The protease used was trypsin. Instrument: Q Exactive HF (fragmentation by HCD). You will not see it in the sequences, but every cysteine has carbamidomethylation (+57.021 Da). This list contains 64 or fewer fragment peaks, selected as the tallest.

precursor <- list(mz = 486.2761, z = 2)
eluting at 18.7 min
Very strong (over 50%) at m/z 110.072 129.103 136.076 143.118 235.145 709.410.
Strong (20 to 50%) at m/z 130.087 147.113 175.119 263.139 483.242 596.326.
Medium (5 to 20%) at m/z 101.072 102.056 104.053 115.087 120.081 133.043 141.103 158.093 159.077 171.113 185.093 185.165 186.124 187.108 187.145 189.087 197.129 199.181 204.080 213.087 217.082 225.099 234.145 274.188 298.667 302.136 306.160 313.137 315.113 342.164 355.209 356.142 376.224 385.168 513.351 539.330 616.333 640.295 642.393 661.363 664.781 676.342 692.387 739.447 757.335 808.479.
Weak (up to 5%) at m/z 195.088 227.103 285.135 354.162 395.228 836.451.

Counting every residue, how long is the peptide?
Number of residues: 8.

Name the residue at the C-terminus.
R (arginine).

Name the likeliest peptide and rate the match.
YVLIGNHR [95%]

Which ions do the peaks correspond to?
y1 175.119 | y4 483.242 | y5 596.326 | y5^2 298.667 | y6 709.410 | y6^2 355.209 | y7 808.479 | b2 263.139 | b3 376.224 | y1-NH3 158.093 | y6-NH3 692.387 | a2 235.145 | int. IG-CO 143.118 | int. IG 171.113 | H immonium 110.072 | Y immonium 136.076

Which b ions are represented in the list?
b2 and b3.

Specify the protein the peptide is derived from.
Aminopeptidase NAALADL1-like (LOC116296705, A0A6P8I7G9, Actinia tenebrosa), residues 394 to 401 (shared; other genes: 2).

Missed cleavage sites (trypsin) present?
There are none.